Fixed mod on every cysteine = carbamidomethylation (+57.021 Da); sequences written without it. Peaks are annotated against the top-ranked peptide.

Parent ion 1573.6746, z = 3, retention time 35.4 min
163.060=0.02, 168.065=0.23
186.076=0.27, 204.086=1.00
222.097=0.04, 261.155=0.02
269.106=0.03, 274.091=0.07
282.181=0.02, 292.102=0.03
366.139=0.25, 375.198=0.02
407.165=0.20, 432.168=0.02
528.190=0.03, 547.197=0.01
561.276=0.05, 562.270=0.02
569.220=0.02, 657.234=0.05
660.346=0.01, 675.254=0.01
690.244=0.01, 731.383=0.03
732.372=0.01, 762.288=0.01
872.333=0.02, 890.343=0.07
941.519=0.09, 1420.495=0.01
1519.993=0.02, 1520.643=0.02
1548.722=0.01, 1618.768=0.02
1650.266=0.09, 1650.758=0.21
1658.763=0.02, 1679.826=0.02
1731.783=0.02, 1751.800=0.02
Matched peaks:
261.155  y3 +GGK
375.198  y4 +N
561.276  y5 +W
660.346  y6 +V
731.383  y7 +A
941.519  y9 +PI
269.106  b2 +MH
432.168  b3 +Y
547.197  b4 +D
675.254  b5 +Q
762.288  b6 +S
890.343  b7 +Q
872.333  b7-H2O
168.065  oxonium HexNAc-2H2O
186.076  oxonium HexNAc-H2O
204.086  oxonium HexNAc
366.139  oxonium HexHexNAc
528.190  oxonium Hex2HexNAc
1548.722  Y0^2
1650.266  Y1^2
1751.800  Y2^2
282.181  int PIA
1650.758  Y1^2 isotope
Ranking:
1) MHYDQSQPPYYNVTAM[Oxidation]NVPIAVWNGGK carrying about 1623 Da of N-glycan of unsettled composition (90%)

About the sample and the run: Proteins were digested with trypsin. Tandem mass spectra were obtained by HCD.